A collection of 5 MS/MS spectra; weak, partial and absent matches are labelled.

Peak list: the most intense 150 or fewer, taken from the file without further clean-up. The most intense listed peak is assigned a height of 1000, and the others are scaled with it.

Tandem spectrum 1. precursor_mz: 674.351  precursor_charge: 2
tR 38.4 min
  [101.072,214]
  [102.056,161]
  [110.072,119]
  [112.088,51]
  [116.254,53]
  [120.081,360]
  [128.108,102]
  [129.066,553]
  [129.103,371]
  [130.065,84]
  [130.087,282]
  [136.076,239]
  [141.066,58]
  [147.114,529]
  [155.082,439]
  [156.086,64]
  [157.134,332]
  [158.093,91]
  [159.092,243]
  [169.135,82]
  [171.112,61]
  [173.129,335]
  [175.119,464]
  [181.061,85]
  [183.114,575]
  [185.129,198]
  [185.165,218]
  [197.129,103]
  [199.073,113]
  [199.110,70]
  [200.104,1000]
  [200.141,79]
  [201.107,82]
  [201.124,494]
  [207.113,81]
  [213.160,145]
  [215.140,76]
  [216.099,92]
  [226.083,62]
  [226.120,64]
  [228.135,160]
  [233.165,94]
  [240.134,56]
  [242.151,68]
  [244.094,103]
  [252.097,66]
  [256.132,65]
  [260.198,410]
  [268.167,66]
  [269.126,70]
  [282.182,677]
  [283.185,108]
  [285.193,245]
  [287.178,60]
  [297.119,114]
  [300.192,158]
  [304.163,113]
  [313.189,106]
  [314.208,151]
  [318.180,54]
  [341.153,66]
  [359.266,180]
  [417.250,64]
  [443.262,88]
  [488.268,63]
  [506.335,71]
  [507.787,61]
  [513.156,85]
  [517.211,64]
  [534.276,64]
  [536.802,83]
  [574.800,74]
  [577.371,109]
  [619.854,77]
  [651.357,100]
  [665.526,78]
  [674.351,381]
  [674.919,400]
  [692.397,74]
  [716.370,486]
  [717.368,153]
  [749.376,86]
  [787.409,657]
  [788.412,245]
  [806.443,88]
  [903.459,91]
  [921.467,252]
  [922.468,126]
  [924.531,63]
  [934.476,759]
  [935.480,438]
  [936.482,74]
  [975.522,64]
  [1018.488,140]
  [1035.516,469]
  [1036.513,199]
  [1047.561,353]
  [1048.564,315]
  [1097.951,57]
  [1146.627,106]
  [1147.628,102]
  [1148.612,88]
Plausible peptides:
1. AGALNS[+27.9949]NDAFVLK (confidence 90%)
Elemental formula: C59H94N16O20
Share of listed intensity explained: 34%
Peaks accounted for:
200.104,b3
129.066,b2
147.114,y1
1035.516,y9
260.198,y2
674.351,precursor^2
129.103,y1-18
120.081,Imm-F
130.087,y1-17
921.467,y8
285.193,a4
101.072,a2
1036.513,y9 13C
359.266,y3
1018.488,y9-17
922.468,y8 13C
577.371,y5
313.189,b4
903.459,y8-18
1148.612,y10
806.443,y7
201.107,b3 13C
692.397,y6
574.800,y10^2
506.335,y4
242.151,int GAL
318.180,int AFV

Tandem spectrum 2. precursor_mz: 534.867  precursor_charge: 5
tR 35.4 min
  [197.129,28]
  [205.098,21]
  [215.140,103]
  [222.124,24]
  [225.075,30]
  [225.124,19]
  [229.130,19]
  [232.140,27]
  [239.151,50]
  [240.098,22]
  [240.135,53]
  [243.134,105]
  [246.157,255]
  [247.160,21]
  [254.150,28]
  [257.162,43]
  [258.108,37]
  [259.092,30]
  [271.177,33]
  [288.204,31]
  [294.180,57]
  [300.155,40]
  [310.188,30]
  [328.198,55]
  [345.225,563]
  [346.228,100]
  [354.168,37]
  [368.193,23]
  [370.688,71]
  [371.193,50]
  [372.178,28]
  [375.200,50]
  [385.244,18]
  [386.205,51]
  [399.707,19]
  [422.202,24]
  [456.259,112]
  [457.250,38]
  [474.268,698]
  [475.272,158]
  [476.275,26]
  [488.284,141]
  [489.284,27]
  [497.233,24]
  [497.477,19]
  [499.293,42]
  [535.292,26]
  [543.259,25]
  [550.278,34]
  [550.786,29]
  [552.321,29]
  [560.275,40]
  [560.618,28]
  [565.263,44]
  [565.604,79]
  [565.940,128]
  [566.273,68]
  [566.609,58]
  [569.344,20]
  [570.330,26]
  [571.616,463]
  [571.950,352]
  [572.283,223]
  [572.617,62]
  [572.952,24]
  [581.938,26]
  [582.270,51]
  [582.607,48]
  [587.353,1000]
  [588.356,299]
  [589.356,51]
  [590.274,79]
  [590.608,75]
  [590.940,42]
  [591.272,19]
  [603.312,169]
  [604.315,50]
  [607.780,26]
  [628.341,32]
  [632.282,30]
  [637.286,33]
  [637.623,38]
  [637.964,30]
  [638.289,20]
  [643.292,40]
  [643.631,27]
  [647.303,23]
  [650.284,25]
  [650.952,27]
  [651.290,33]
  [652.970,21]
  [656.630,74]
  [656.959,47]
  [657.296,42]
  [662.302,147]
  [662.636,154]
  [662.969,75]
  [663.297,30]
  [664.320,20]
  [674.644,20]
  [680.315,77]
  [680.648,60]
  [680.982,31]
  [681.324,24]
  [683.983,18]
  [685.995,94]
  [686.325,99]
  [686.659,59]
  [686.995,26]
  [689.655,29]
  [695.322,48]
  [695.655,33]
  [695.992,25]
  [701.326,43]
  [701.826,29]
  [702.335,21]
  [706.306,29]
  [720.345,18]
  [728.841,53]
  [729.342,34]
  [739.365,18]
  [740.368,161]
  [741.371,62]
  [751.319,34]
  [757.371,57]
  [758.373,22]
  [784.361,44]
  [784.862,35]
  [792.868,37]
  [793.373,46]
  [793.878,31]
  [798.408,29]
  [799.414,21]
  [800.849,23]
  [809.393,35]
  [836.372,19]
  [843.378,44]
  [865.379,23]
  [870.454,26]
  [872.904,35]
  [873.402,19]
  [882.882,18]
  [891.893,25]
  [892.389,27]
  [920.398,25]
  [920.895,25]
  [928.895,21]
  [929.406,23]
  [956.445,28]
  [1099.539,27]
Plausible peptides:
1. EELIDKKTESAVSQMQS[+79.9663]VIELGR (confidence 50%)
2. EELIDKKTESAVS[+79.9663]QMQSVIELGR (confidence 20%)
3. EELIDKKTES[+79.9663]AVSQMQSVIELGR (confidence 5%)
Peaks accounted for (best match):
587.353,y5
474.268,y4
345.225,y3
588.356,y5 13C
740.368,y13-18^2
475.272,y4 13C
662.636,b17^3 13C
662.302,b17^3
456.259,y4-18
243.134,int EL
215.140,int EL-28
346.228,y3 13C
662.969,b17^3 13C2
294.180,y5^2
328.198,y3-17
386.205,int AVSQ
582.270,b5-18
589.356,y5 13C2
695.322,b18^3
793.373,y14^2 13C
784.361,y14-17^2
300.155,int ELG
457.250,y4-17
792.868,y14^2
354.168,b3-18
784.862,y14-17^2 13C
695.655,b18^3 13C
793.878,y14^2 13C2
259.092,b2
372.178,b3
232.140,y2
476.275,y4 13C2
570.330,y5-17
695.992,b18^3 13C2
664.320,y11^2
569.344,y5-18
225.124,int EL-18

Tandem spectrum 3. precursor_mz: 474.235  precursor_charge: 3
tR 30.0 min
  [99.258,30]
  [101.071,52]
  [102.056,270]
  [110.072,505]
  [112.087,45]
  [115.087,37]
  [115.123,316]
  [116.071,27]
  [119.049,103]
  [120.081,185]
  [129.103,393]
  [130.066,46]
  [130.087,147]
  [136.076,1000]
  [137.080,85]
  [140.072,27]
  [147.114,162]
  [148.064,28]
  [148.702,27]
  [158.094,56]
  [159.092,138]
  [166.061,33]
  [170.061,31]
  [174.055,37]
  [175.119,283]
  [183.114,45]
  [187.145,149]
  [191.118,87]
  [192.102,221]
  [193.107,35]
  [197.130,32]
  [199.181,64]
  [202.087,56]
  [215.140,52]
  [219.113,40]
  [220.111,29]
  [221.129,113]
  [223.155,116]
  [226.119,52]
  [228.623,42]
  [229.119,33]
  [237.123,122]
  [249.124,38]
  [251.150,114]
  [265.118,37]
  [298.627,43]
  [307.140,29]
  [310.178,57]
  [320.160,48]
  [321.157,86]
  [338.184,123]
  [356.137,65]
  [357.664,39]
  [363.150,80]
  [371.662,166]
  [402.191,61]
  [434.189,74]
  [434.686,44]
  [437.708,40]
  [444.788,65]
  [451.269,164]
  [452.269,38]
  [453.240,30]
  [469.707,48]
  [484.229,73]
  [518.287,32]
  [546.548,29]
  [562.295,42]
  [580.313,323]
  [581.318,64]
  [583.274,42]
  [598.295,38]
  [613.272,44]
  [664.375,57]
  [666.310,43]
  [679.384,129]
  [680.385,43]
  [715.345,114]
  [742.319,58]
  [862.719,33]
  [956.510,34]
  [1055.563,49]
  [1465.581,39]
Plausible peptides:
1. KW[+31.9898]HEEVEIYR (confidence 90%)
Elemental formula: C64H93N17O20
Share of listed intensity explained: 49%
Peaks accounted for:
136.076,Imm-Y
110.072,Imm-H
580.313,y4
175.119,y1
102.056,Imm-E
371.662,b5^2
451.269,y3
159.092,Imm-W
679.384,y5
338.184,y2
321.157,y2-17
137.080,Imm-Y 13C
363.150,b5-17^2
484.229,b3
356.137,int W[+31.9898]H
581.318,y4 13C
742.319,b5
158.094,y1-17
112.087,Imm-R-17
613.272,b4
680.385,y5 13C
298.627,b4-17^2
562.295,y4-18
452.269,y3 13C
229.119,int EV
307.140,b4^2

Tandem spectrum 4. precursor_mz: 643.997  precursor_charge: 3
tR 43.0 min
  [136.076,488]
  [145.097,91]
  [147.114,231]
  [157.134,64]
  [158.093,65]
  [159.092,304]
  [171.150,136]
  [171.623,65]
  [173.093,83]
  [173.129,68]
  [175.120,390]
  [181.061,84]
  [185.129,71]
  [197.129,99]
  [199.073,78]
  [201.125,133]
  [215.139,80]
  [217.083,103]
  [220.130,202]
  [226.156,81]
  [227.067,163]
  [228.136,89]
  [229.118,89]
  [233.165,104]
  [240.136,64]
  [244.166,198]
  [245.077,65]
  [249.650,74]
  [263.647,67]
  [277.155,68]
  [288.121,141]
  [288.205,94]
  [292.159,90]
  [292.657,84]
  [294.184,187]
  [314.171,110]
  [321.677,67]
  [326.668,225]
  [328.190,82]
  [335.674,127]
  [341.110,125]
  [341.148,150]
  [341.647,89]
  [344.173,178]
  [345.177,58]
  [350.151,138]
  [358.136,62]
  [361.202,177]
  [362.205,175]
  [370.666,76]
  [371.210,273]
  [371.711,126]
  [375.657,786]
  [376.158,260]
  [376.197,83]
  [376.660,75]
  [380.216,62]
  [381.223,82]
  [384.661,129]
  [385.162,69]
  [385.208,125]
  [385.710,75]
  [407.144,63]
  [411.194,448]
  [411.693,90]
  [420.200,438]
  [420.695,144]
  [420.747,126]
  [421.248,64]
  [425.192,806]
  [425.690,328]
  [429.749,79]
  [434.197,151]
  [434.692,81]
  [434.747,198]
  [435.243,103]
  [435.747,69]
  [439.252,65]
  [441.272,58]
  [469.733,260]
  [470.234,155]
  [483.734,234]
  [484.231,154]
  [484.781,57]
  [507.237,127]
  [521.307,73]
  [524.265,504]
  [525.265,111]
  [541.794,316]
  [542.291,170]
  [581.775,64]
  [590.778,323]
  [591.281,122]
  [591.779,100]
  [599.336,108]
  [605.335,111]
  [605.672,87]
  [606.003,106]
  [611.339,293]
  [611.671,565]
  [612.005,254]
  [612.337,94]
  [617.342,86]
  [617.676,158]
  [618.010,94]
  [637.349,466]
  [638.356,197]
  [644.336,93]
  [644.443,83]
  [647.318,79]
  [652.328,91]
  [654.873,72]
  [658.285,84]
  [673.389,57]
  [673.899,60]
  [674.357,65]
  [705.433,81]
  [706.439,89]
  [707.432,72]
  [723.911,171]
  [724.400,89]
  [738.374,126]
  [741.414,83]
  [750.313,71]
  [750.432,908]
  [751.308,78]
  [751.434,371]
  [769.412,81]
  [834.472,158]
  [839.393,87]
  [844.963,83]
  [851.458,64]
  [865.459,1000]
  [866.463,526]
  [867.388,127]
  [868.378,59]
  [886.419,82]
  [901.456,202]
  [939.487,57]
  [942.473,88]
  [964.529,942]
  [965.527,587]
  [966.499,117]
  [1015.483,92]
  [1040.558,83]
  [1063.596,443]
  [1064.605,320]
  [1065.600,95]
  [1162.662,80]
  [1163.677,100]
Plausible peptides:
1. RRGS[+79.9663]SGSVVVDLLYWR (confidence 85%)
2. RRGSS[+79.9663]GSVVVDLLYWR (confidence 15%)
Elemental formula: C82H133N26O26P
Share of listed intensity explained: 63%
Peaks accounted for (best match):
865.459,y6
964.529,y7
750.432,y5
425.192,b8-18^2
375.657,b7-18^2
965.527,y7 13C
611.671,precursor-98^3 13C
866.463,y6 13C
524.265,y3
136.076,Imm-Y
637.349,y4
1063.596,y8
175.120,y1
751.434,y5 13C
425.690,b8-18^2 13C
590.778,b11^2
1064.605,y8 13C
541.794,b11-98^2
159.092,Imm-W
611.339,precursor-98^3
376.158,b7-18^2 13C
612.005,precursor-98^3 13C2
483.734,b9^2
220.130,b4-98^2
434.747,b9-98^2
638.356,y4 13C
344.173,y2-17
361.202,y2
542.291,b11-98^2 13C
484.231,b9^2 13C
434.197,b8^2
341.148,b6^2
350.151,int YW
201.125,int DL-28
384.661,b7^2
335.674,b7-98^2
507.237,y3-17
867.388,b8
385.208,b8-98^2
591.281,b11^2 13C
525.265,y3 13C
314.171,int VVD
591.779,b11^2 13C2
1065.600,y8 13C2
612.337,precursor-98^3 13C3
292.159,b6-98^2
229.118,int DL
341.647,b6^2 13C
839.393,a8
328.190,int VDL
769.412,b8-98
1162.662,y9
647.318,b12^2
376.660,b7-18^2 13C2
385.710,b8-98^2 13C
654.873,b13-98^2
750.313,b7-18
385.162,b7^2 13C
277.155,int LY
263.647,b5-98^2
158.093,y1-17
439.252,b4-98
581.775,b11-18^2
345.177,y2-17 13C
441.272,int VDLL

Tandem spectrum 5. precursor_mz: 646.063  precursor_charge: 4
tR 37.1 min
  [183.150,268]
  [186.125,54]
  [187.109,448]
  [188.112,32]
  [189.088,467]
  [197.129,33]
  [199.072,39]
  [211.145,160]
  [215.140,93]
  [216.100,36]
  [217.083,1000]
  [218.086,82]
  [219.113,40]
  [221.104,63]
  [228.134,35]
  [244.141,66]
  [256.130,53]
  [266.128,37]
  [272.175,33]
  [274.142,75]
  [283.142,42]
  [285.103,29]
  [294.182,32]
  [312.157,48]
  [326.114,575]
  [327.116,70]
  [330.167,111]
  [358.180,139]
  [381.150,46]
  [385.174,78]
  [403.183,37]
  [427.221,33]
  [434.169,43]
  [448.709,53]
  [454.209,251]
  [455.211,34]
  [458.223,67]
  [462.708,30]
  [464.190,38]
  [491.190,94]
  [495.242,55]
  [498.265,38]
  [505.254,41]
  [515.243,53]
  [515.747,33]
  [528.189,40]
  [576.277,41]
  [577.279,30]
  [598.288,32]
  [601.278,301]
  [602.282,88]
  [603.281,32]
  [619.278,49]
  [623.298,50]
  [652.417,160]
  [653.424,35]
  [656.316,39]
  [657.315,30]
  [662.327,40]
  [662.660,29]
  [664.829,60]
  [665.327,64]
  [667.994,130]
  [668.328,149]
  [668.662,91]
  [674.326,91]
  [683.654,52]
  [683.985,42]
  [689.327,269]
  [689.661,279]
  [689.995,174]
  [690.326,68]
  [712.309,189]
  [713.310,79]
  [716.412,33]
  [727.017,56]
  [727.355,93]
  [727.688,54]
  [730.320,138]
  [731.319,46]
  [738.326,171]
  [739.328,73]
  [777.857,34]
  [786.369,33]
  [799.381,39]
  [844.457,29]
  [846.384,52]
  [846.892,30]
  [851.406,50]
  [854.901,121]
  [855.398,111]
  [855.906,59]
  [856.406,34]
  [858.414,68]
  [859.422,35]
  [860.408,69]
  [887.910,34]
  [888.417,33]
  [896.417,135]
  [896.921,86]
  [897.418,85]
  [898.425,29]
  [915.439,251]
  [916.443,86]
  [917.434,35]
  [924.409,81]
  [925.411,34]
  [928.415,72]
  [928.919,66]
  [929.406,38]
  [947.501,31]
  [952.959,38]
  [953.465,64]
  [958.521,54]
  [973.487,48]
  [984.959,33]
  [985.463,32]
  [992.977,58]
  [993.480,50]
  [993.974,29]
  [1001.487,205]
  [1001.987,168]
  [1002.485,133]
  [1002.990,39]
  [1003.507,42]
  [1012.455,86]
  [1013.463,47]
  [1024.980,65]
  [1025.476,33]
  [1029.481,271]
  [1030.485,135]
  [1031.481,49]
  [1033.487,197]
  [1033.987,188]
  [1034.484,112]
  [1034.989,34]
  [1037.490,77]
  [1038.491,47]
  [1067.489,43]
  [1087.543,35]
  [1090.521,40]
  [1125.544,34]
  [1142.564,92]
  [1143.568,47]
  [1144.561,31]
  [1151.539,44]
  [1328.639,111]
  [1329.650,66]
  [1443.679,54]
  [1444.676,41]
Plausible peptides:
1. SVSELPIM[+15.9949]HQDWLNGKEFKC[+47.9847]R (confidence 85%)
Elemental formula: C111H173N31O36S2
Share of listed intensity explained: 79%
Peaks accounted for:
217.083,int SE
326.114,y2
189.088,int SE-28
187.109,b2
601.278,y4
689.661,y16^3 13C
1029.481,y8
689.327,y16^3
183.150,int LP-28
915.439,y7
454.209,y3
1001.487,y16-64^2
1033.487,y16^2
712.309,y5-18
1033.987,y16^2 13C
689.995,y16^3 13C2
738.326,int PIM[+15.9949]HQD
1001.987,y16-64^2 13C
211.145,int LP
358.180,int PIM[+15.9949]
730.320,y5
1030.485,y8 13C
896.417,y14-64^2
1002.485,y16-64^2 13C2
854.901,y13^2
1034.484,y16^2 13C2
855.398,y13^2 13C
330.167,int SEL
1328.639,y10
727.355,y17^3 13C
1142.564,y9
602.282,y4 13C
896.921,y14-64^2 13C
1012.455,y8-17
916.443,y7 13C
897.418,y14-64^2 13C2
218.086,int SE 13C
713.310,y5-18 13C
385.174,b4-18
274.142,b3
739.328,int PIM[+15.9949]HQD 13C
928.415,y14^2
327.116,y2 13C
690.326,y16^3 13C3
858.414,y6
458.223,y7^2
928.919,y14^2 13C
1329.650,y10 13C
1024.980,y16-17^2
953.465,y15-64^2 13C
665.327,y10^2 13C
664.829,y10^2
855.906,y13^2 13C2
727.017,y17^3
495.242,int PIM[+15.9949]H
186.125,int GK
1443.679,y11
727.688,y17^3 13C2
256.130,b3-18
515.243,y8^2
846.384,y13-17^2
623.298,int PIM[+15.9949]HQ
1031.481,y8 13C2
619.278,y14^3
312.157,int SEL-18
1013.463,y8-17 13C
1143.568,y9 13C
731.319,y5 13C
381.150,int HQD
1444.676,y11 13C
528.189,int M[+15.9949]HQD
199.072,int SE-18
656.316,y10-17^2
1002.990,y16-64^2 13C3
952.959,y15-64^2
266.128,int HQ
403.183,b4
228.134,int LN
859.422,y6 13C
777.857,y12-17^2
856.406,y13^2 13C3
455.211,y3 13C
1034.989,y16^2 13C3
1125.544,y9-17
786.369,y12^2
984.959,y15^2
1025.476,y16-17^2 13C
515.747,y8^2 13C
427.221,int SELP
603.281,y4 13C2
985.463,y15^2 13C
188.112,b2 13C
846.892,y13-17^2 13C
285.103,int M[+15.9949]H

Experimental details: Organism: Homo sapiens. Conditions of this sample: material: primary hepatic stellate cells; treatment: vehicle (PBS); time: 1 h; extract: anti-His tag co-immunoprecipitation. The proteins had been digested by trypsin. Note that the data were acquired on Orbitrap Fusion with HCD fragmentation.